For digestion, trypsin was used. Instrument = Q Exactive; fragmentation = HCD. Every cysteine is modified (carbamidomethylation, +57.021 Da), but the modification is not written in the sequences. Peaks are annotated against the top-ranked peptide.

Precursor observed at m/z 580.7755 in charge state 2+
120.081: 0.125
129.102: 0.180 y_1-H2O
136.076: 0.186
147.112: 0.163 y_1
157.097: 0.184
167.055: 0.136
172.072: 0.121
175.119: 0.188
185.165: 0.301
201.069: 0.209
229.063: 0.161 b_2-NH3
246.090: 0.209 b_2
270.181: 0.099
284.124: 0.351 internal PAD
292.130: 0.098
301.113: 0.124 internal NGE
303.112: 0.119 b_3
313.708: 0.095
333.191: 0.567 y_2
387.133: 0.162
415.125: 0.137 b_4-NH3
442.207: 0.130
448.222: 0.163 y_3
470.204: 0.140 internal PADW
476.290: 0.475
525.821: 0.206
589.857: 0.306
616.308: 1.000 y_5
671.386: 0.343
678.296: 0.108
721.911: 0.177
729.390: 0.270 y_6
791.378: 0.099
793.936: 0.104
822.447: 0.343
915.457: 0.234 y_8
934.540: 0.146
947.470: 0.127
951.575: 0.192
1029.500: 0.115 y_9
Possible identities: {"MNGELPADWK": "very high, 99%"}
Chemical formula: C51H77N13O16S; Theoretical neutral mass: 1159.5332 Da; Precursor mass error: +2.8 ppm; Explained intensity: 46%; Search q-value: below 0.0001; Neutral mass: 1159.536 Da; Order not fixed by the main ion series: P6-A7